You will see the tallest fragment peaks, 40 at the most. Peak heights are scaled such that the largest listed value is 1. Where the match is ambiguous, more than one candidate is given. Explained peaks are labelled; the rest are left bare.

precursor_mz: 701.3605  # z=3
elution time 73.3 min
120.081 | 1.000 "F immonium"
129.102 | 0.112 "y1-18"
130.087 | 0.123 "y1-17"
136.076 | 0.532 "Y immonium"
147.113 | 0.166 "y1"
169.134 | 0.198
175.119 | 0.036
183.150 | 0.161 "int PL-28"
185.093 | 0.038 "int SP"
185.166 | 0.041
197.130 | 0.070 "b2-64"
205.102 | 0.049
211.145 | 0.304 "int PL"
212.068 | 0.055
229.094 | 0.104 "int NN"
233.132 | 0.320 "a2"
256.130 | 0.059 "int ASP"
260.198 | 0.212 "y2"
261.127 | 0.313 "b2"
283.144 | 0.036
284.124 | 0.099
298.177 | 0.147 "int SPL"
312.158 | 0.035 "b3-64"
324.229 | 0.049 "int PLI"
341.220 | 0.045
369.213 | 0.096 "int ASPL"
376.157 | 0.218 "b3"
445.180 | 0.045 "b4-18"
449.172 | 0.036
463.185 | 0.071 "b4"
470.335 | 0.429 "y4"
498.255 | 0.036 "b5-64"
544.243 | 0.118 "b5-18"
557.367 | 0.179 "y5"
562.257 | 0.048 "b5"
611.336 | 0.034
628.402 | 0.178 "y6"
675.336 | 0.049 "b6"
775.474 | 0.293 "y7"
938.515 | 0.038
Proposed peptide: M[+15.9949]LDSVIFNNNYFASPLIK
Conf.: 0.99
Modifications: oxidation on M1; Molecular formula: C97H148N22O28S; Monoisotopic mass: 2101.0554 Da; Explained intensity: 89%; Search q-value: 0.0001; Protein: Uncharacterized protein (FUT82_10420, A0A0B7GTD6); Residues: 1-18; Observed mass: 2101.060 Da

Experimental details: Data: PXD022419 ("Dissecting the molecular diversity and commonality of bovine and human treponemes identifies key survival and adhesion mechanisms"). Sample conditions: material: cell pellet. enzyme=trypsin. Acquisition was done on Q Exactive.